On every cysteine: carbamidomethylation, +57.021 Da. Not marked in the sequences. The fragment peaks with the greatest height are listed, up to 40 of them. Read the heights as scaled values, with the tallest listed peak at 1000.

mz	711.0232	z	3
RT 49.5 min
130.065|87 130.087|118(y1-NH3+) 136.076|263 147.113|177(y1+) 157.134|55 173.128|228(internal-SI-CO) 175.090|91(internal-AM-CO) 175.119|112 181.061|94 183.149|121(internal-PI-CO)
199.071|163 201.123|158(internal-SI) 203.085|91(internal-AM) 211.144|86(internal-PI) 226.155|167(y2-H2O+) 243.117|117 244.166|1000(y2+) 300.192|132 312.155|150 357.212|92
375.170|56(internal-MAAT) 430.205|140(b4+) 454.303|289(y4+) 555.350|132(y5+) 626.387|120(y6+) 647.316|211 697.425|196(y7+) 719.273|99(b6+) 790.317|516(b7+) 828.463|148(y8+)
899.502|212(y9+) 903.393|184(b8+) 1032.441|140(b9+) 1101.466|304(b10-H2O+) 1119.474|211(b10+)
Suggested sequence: RGTDECAIESIAMAATPIPK [99%]
Formula: C89H151N25O31S2; Intensity explained: 77%; Cleavages seen: 14 of 19; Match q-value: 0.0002; Observed mass: 2130.048 Da

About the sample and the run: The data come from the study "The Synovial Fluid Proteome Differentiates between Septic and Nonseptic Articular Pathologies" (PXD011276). Sample from Equus caballus. Sample details: material: synovial fluid; health: healthy; collection: post mortem, abattoir; extract: ProteoMiner low-abundance protein enrichment, on-bead tryptic digest. Enzyme used for proteolysis: trypsin. MS instrument: Q Exactive.